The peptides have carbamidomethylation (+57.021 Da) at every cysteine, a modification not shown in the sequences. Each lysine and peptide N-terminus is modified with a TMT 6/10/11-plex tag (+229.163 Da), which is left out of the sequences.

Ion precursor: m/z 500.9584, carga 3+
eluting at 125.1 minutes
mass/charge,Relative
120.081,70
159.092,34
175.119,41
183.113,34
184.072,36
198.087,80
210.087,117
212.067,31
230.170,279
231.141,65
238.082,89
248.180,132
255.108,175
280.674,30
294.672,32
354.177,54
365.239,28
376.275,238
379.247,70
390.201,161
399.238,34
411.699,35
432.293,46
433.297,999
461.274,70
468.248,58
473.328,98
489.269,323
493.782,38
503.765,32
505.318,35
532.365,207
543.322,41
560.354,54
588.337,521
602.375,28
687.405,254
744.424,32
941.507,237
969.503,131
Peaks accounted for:
376.275	y1 +K
433.297	y2 +G
532.365	y3 +V
390.201	b1 +C
489.269	b2 +V
588.337	b3 +V
687.405	b4 +V
744.424	b5 +G
969.503	b8 +D(-18.01)GA
461.274	a2
941.507	a8
212.067	int GD(-18.01)G
230.170	whole tag
Top candidate: CVVVGD(-18.01)GAVGK
Match confidence: probable
Theoretical neutral mass: 1499.8536 Da
Precursor error: -0.1 ppm
Neutral mass: 1499.853 Da

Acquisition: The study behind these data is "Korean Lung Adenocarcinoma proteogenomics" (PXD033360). The material is from Homo sapiens. Sample conditions: material: lung tissue; clinical group: never-smoker lung adenocarcinoma without EGFR or ALK alteration; extract: tryptic peptides, high-pH reversed-phase fraction, global proteome; fraction: 22. Digestion was done with trypsin. Run on Q Exactive, fragmented with HCD.